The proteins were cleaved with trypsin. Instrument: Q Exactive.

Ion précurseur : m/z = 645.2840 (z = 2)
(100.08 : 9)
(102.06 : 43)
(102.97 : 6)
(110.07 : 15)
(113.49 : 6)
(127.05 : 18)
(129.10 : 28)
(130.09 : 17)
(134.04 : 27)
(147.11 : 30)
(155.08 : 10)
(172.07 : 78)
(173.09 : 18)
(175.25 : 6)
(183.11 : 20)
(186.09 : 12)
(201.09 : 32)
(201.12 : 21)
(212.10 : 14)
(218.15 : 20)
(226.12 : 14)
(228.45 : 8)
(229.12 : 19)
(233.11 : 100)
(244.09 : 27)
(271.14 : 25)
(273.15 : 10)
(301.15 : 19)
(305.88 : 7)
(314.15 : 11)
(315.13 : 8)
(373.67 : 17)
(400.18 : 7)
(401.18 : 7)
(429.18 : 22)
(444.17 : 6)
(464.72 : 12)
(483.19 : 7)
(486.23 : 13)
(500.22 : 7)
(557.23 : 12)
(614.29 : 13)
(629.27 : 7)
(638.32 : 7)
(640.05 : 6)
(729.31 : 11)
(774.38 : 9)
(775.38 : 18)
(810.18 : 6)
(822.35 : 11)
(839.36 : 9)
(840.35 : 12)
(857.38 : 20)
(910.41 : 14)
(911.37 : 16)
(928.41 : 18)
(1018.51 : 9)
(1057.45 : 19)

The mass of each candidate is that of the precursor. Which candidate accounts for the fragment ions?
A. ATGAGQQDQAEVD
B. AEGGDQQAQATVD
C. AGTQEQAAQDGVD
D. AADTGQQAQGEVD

Selected: A, ATGAGQQDQAEVD.

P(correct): 0.99
Ions assigned: immonium E (102.06) | y1 (134.04) | b2-H2O (155.08) | b2 (173.09) | int(GAG) (186.09) | b3-H2O (212.10) | y2 (233.11) | b4 (301.15) | int(GQQ) (314.15) | int(DQA) (315.13) | int(DQAE) (444.17) | b6 (486.23) | b7 (614.29) | b8 (729.31) | b9-H2O (839.36) | b9-NH3 (840.35) | b9 (857.38) | b10-H2O (910.41) | b10 (928.41) | b11 (1057.45)